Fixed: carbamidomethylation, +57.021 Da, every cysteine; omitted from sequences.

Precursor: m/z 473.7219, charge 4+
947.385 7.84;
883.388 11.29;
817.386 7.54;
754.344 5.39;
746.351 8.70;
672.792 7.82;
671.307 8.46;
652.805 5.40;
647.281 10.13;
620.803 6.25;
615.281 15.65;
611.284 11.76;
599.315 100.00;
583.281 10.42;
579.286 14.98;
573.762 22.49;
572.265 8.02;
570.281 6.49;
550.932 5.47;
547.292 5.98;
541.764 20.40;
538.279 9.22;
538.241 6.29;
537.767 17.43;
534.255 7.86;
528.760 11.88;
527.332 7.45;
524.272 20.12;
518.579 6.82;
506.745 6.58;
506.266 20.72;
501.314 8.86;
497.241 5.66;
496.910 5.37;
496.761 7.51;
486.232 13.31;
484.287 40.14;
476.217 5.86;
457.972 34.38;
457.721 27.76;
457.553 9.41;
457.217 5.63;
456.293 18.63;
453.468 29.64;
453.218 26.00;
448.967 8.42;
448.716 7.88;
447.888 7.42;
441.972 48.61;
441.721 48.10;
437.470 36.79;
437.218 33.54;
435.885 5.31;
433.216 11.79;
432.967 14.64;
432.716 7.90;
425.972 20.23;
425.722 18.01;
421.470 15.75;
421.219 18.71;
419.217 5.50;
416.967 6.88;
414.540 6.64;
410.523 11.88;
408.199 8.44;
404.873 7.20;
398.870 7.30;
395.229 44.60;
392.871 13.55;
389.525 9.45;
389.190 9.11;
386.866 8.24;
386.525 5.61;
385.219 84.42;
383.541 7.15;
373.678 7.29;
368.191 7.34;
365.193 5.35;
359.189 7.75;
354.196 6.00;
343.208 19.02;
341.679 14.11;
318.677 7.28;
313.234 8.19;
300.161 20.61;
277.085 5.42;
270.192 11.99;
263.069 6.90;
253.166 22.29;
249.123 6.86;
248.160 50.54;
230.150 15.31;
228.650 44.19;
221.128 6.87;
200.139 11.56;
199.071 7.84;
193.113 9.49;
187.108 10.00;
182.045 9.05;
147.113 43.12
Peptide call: IRDVDM[+15.9949]AKEM[+15.9949]MEYTK
Conf.: 98%
Modified residues: oxidation on M6 and oxidation on M10 | Chemical formula: C78H130N20O28S3 | Theoretical neutral mass: 1890.8526 Da | Mass error: +3.1 ppm | Matched intensity: 44% | Backbone bonds with an ion: 11 of 14 | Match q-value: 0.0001 | Protein: Flagellin (fla, L7VMT1) | Taxon: Thermoclostridium stercorarium | Neutral mass: 1890.858 Da
Fragment annotation: 147.113 (y1+), 193.113 (b3++), 230.150 (y2-H2O+), 248.160 (y2+), 253.166 (b2-NH3+), 270.192 (b2+), 300.161 (b5++), 368.191 (b3-NH3+), 373.678 (b6++), 385.219 (b3+), 456.293 (a4+), 457.721 (parent-CH4SO++++), 457.972 (parent-CH4SO++++ isotope), 476.217 (M[+15.9949]AKE internal), 484.287 (b4+), 486.232 (RDVD internal), 528.760 (b9-H2O++), 537.767 (b9++), 538.241 (y8++), 541.764 (y9-CH4SO++), 573.762 (y9++), 599.315 (b5+), 611.284 (b10++), 615.281 (y10-CH4SO++), 647.281 (y10++), 671.307 (y5+), 746.351 (b6+), 754.344 (y6-CH4SO+), 817.386 (b7+), 883.388 (y7-CH4SO+), 947.385 (y7+)

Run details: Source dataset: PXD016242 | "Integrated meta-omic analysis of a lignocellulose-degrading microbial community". Recorded for this sample: organism: SEM1b microbial consortium (Ruminiclostridium thermocellum, Coprothermobacter proteolyticus, Methanothermobacter thermautotrophicus and others); material: cells from culture; medium: spruce cellulose medium; time: 23 h. Protein digestion was performed with trypsin. Spectra were acquired by HCD fragmentation; the instrument was Q Exactive.